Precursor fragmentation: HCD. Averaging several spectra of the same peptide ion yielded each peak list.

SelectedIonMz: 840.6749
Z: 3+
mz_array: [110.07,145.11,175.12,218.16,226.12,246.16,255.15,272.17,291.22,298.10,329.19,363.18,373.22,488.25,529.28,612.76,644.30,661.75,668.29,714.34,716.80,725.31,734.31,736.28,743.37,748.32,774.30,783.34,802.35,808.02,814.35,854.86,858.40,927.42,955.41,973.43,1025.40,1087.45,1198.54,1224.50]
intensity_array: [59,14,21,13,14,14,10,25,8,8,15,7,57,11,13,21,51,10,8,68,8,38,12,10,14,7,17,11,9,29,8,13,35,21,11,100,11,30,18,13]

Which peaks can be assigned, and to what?
ion	m/z
imm H	110.07
cleaved tag	145.11
y1	175.12
a1	218.16
int. PQ	226.12
b1	246.16
y2-NH3	255.15
y2	272.17
int. HC(cam)	298.10
int. PQH	363.18
y3	373.22
y4	488.25
b4	529.28
y11-H3PO4++	612.76
b5	644.30
y11++	661.75
b11++	668.29
y6	714.34
y13-H3PO4++	725.31
b6	743.37
b12++	748.32
y13++	774.30
p-H3PO4+++	808.02
b15-H3PO4++	854.86
b7	858.40
y9-H3PO4	927.42
b8-H2O	955.41
b8	973.43
y9	1025.40
y10-H3PO4	1087.45
b10	1198.54
y11-H3PO4	1224.50

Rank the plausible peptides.
(itraq4)-TGPEDVDDPQHC(cam)SGS(ph)PEDTPR
Reliability: high, 98%